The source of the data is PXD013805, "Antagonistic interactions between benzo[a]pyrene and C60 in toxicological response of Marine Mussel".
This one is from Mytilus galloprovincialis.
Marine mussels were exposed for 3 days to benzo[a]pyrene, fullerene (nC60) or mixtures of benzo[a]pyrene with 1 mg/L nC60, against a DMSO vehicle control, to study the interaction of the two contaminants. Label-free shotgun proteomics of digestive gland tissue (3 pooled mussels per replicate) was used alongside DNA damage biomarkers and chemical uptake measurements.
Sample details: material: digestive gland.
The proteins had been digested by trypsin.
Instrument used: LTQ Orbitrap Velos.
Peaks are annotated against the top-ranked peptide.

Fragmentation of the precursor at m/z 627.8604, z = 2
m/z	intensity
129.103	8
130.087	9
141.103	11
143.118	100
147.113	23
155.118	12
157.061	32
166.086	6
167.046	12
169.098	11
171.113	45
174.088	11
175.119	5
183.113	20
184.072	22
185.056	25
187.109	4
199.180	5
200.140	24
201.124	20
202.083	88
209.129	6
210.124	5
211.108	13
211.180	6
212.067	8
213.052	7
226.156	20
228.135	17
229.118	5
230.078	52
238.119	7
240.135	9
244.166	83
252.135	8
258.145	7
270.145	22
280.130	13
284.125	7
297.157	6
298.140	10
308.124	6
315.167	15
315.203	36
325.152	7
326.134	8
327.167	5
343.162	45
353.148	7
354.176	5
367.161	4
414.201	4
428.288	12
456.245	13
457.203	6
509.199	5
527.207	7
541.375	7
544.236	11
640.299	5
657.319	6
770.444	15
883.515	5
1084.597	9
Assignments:
m/z 147.113: y1
m/z 244.166: y2
m/z 315.203: y3
m/z 428.288: y4
m/z 541.375: y5
m/z 770.444: y7
m/z 1084.597: y10
m/z 171.113: b2
m/z 258.145: b3
m/z 129.103: y1-H2O
m/z 130.087: y1-NH3
m/z 226.156: y2-H2O
m/z 240.135: b3-H2O
m/z 354.176: b4-H2O
m/z 143.118: a2
m/z 297.157: internal SNI-H2O
m/z 315.167: internal SNI
m/z 343.162: internal IND
m/z 456.245: internal INDI
m/z 457.203: internal NIND
Peptide call: AVSNINDIIAPK (0.99)
PTMs: none; Formula: C55H95N15O18; Error: +6.6 ppm; Explained intensity: 45%